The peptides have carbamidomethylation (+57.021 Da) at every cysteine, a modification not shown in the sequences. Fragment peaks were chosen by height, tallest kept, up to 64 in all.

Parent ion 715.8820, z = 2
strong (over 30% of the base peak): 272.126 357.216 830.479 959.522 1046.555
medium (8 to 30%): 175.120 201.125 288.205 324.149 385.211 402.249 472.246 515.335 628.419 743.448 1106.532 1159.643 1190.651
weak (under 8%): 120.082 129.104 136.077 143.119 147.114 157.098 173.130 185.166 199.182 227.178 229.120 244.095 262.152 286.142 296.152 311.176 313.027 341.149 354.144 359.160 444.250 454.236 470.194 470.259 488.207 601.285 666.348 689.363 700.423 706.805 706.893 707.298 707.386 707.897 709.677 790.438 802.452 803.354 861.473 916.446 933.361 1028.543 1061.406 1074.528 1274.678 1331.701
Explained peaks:
175.120	y1
288.205	y2
402.249	y3
515.335	y4
628.419	y5
743.448	y6
830.479	y7
959.522	y8
1046.555	y9
1159.643	y10
1274.678	y11
1331.701	y12
666.348	y12++
157.098	b2
272.126	b3
385.211	b4
472.246	b5
601.285	b6
803.354	b8
1028.543	y9-H2O
454.236	b5-H2O
129.104	a2
357.216	a4
444.250	a5
173.130	internal IS-CO
199.182	internal LL-CO
201.125	internal IS
227.178	internal LL
229.120	internal DI
286.142	internal GDI
Leading candidate: VGDISESDLLNLR [confident]
Precursor mass error: +5.7 ppm
Intensity explained: 75%
Bonds covered: 12 of 12
Taxon: Homo sapiens
Measured neutral mass: 1429.749 Da

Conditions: Organism(s): Homo sapiens. The fragments were produced by HCD.